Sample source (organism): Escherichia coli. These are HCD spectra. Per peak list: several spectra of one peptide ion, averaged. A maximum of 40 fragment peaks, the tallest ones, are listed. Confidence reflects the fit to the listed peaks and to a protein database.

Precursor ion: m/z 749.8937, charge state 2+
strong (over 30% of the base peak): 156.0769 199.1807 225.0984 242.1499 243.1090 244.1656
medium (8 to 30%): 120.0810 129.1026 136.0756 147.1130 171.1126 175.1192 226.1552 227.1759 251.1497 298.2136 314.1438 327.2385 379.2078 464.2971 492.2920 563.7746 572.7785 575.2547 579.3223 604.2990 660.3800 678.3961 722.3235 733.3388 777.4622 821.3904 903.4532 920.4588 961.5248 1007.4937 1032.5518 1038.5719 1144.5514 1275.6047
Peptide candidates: {"IGAIHSVVFGGFASH": "99%"}
Theoretical neutral mass: 1497.7728 Da; Share of listed intensity explained: 62%; Cleavages seen: 12 of 14; From protein: Propionate--CoA ligase (prpE, P77495); Species: Escherichia coli
Peak assignments: 156.08 is y1 +H, 243.11 is y2 +S, 314.14 is y3 +A, 575.25 is y6 +GGF, 722.32 is y7 +F, 821.39 is y8 +V, 920.46 is y9 +V, 1007.49 is y10 +S, 1144.55 is y11 +H, 572.78 is y11²⁺, 171.11 is b2 +IG, 242.15 is b3 +A, 492.29 is b5 +IH, 579.32 is b6 +S, 678.40 is b7 +V, 777.46 is b8 +V, 1038.57 is b11 +FGG, 225.10 is y2-H2O, 563.77 is y11-H2O²⁺, 660.38 is b7-H2O, 464.30 is a5, 251.15 is internal IH, 379.21 is internal GAIH, 120.08 is imm. F